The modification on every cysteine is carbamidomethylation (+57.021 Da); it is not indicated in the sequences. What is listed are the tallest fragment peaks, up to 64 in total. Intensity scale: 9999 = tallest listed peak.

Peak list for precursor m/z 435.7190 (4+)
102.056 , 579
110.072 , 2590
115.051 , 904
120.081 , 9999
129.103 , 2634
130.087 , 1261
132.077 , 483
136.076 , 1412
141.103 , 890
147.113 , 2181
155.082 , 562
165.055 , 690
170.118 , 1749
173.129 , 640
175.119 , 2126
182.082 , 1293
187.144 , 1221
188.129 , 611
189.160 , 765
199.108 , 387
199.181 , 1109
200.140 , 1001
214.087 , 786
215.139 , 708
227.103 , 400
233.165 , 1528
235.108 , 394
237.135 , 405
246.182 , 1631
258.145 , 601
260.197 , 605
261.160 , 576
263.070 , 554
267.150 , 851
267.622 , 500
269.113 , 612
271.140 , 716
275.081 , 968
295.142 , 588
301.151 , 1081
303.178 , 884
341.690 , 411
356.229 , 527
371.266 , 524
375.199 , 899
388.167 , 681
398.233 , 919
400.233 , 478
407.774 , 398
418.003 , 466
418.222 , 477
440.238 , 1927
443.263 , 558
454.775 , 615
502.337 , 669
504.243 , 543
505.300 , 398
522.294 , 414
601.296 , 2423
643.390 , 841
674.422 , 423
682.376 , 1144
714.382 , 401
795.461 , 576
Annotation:
y1	175.12
y2	303.18
y3	440.24
y4	682.38
y4^2	341.69
y5	795.46
y5^2	398.23
y6^2	454.78
y7^2	505.30
b2	295.14
a2	267.15
imm H	110.07
imm F	120.08
Interpretation: FFM[+15.9949]DSSTLIK[+114.0429]HQR
Confidence: very strong, 99%
Mods: oxidation on M3 and a diglycine remnant of ubiquitin on K10
Mass error: +0.5 ppm
Intensity explained: 35%
Bond coverage: 8 of 12
Order not fixed by the main ion series: M3-S6

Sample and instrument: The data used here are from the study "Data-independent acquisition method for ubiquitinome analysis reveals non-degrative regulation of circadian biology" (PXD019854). Species of origin: Homo sapiens. The sample: strain: U2OS; material: cells; treatment: MG132 (proteasome inhibitor); dose: 10 µM; time: 4 h; medium: DMEM with 10% fetal bovine serum; extract: diGly (K-ε-GG) antibody enrichment; fraction: pool P1. Digestion was done with trypsin. Instrument used: Q Exactive. Fragmentation used: HCD.